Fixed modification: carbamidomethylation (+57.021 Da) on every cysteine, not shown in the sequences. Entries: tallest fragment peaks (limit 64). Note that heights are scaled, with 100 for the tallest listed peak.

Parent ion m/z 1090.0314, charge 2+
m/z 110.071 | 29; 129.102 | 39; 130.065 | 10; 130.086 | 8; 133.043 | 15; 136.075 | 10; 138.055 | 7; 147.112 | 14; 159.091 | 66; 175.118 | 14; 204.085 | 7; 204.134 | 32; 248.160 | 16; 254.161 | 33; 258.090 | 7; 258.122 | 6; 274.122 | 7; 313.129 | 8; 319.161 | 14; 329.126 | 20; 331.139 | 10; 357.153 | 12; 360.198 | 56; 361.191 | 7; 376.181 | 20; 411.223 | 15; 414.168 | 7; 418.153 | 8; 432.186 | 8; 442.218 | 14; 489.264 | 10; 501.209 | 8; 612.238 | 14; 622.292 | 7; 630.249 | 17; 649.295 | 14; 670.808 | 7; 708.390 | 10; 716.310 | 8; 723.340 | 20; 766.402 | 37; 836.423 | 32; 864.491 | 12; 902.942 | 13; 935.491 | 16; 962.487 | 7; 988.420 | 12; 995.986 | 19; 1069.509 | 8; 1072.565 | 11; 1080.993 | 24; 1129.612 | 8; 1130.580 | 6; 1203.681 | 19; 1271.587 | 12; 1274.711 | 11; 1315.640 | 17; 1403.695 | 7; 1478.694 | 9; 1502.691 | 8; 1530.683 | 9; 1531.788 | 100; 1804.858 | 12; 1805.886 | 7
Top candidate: TSWGSEPCALPERPSLYTK
Conf.: 99%
Elemental formula: C96H147N25O31S | Error: +3.1 ppm | Bond coverage: 10 of 18 | Protein match: Prostate-specific antigen (KLK3, P07288) | Position in protein: 227-245 | Species: Homo sapiens | Neutral mass: 2178.048 Da | Stretches of unproven order: T1-S2, S5-E6, P7-C8, A9-E12, P14-L16
What each peak is: 129.102 -> y1-H2O | 130.086 -> y1-NH3 | 133.043 -> imm(C(cam)) | 136.075 -> imm(Y) | 147.112 -> y1 | 159.091 -> imm(W) | 248.160 -> y2 | 313.129 -> internal SWG-H2O | 329.126 -> internal PCA | 331.139 -> internal SWG | 357.153 -> b3-H2O | 411.223 -> y3 | 432.186 -> b4 | 501.209 -> b5-H2O | 630.249 -> b6-H2O | 708.390 -> y6 | 766.402 -> y13²⁺ | 864.491 -> y7 | 902.942 -> y16²⁺ | 995.986 -> y17²⁺ | 1274.711 -> y11 | 1531.788 -> y13
Further peaks fit a co-eluting peptide: WACQQGTHCPSTCTLYGEGHVITFDGQR, 3+, precursor 1089.48. Ions: 175.118 -> y1 | 258.122 -> b2 | 360.198 -> y3 | 418.153 -> b3 | 622.292 -> y5 | 723.340 -> y6 | 836.423 -> y7 | 935.491 -> y8 | 1315.640 -> y12 | 1478.694 -> y13

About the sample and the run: The sample is from Homo sapiens. Development of a multiplex selected reaction monitoring assay for 15 human tissue kallikreins using synthetic heavy-labeled peptides. Performance was tested on several mass spectrometers and on seminal plasma, sweat and cervico-vaginal fluid. Sample conditions: material: seminal plasma. Fragmented using HCD.